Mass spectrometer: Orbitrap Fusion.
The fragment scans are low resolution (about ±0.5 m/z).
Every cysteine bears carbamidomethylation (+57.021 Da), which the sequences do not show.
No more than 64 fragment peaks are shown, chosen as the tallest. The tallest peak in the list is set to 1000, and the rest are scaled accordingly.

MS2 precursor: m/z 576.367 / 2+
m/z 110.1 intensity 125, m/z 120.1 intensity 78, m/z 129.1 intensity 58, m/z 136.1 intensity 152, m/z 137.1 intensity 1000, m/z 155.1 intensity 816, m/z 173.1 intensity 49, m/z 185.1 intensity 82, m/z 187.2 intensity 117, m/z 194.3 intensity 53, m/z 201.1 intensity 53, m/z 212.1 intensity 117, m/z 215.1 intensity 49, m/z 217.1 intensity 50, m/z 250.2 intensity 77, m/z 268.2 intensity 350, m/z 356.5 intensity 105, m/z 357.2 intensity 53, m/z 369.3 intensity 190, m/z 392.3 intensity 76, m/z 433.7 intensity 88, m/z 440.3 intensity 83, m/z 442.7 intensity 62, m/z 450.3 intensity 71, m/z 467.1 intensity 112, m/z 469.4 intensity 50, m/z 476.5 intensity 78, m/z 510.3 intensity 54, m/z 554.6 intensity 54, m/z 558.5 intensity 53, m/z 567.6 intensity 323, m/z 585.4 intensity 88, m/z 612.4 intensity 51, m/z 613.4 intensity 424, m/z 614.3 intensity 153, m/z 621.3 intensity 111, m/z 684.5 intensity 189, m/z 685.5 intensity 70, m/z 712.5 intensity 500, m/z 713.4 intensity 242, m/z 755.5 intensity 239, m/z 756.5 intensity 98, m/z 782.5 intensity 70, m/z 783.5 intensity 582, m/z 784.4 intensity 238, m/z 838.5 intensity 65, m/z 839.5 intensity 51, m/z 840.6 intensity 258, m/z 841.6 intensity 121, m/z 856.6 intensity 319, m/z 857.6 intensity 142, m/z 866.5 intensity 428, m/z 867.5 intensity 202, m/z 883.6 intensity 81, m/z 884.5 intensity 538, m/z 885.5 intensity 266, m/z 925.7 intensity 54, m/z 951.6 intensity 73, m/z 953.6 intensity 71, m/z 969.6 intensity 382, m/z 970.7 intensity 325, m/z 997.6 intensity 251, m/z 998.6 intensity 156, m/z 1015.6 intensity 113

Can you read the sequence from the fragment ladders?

The precursor at m/z 576.367, charge 2+, has a neutral mass of 1150.719 Da.

y series, read from the C-terminus, beginning at water plus a proton (19.018):
y? 155.1: +136.1 = a gap, not read here
y? 268.2: +113.1 = L/I
y? 369.3: +101.1 = T
y? 440.3: +71.0 = A
From the end of the y ladder to the whole peptide (MH+): 711.4 = a gap, not read here

b ladder as read from the N-terminus, with a proton (1.007) as the base:
b? 450.3: +449.3 = a gap, not read here
b? 613.4: +163.1 = Y
b? 712.5: +99.1 = V
b? 783.5: +71.0 = A
b? 884.5: +101.0 = T
b? 997.6: +113.1 = L/I
How far from the last b ion to MH+ minus water? 136.1 = a gap, not read here

So far the sequence reads [449.3 Da]YVATL[136.1 Da], with masses in place of the unread parts. I and L are not distinguished.

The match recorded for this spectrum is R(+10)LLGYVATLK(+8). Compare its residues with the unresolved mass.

- R(+10)LLG: calculated 449.299, observed 449.3
- K(+8): calculated 136.109, observed 136.1
The peptide's calculated mass is 1150.719 Da.

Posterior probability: 0.99
Annotated peaks:
155.1: y(1)
268.2: y(2)
369.3: y(3)
440.3: y(4)
450.3: b(4)
613.4: b(5)
712.5: b(6)
783.5: b(7)
884.5: b(8)
997.6: b(9)
137.1: y(1)-H2O
250.2: y(2)-H2O
866.5: b(8)-H2O
585.4: a(5)
755.5: a(7)
684.5: y(6)-H2O or a(6)
567.6: precursor-H2O++
136.1: imm. Y
614.3: b(5) isotope
713.4: b(6) isotope
784.4: b(7) isotope
885.5: b(8) isotope
998.6: b(9) isotope